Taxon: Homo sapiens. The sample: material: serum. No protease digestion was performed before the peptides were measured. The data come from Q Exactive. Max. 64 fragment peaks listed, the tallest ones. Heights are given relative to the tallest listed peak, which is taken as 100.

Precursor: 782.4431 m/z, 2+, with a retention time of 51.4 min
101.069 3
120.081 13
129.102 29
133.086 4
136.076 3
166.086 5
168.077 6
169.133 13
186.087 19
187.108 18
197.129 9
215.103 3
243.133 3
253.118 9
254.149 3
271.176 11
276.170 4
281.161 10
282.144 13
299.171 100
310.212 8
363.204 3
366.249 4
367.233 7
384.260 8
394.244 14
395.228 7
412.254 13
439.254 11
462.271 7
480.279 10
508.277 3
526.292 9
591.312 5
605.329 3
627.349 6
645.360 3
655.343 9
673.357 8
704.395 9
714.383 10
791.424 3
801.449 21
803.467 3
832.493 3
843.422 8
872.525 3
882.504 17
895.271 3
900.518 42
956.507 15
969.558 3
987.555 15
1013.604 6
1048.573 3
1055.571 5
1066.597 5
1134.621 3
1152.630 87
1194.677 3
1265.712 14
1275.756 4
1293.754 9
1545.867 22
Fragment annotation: 120.081 -> F immonium; 166.086 -> y1; 168.077 -> b2-H2O; 169.133 -> int. PV-CO; 186.087 -> b2; 187.108 -> int. VS; 197.129 -> int. PV; 243.133 -> int. LE; 253.118 -> y2; 271.176 -> a3; 276.170 -> int. FK; 281.161 -> b3-H2O; 282.144 -> b3-NH3; 299.171 -> b3; 310.212 -> int. LPV; 363.204 -> int. SFK; 384.260 -> a4; 394.244 -> b4-H2O; 395.228 -> b4-NH3; 412.254 -> b4; 439.254 -> int. PVLE; 462.271 -> y4-H2O; 480.279 -> y4; 627.349 -> y5; 673.357 -> int. PVLESF; 714.383 -> y6; 832.493 -> b8-H2O; 843.422 -> y7; 956.507 -> y8; 1055.571 -> y9; 1066.597 -> b10-H2O; 1134.621 -> y10-H2O; 1152.630 -> y10; 1194.677 -> b11-H2O; 1265.712 -> y11; 1293.754 -> b12-H2O
Top candidate: QGLLPVLESFKVSF
Estimated probability: 0.99
Monoisotopic mass: 1562.8708 Da
Mass error: +0.5 ppm
Source protein: Apolipoprotein A-I (APOA1, P02647)
Precursor neutral mass: 1562.872 Da
Order not shown by the fragments: Q1-G2, K11-V12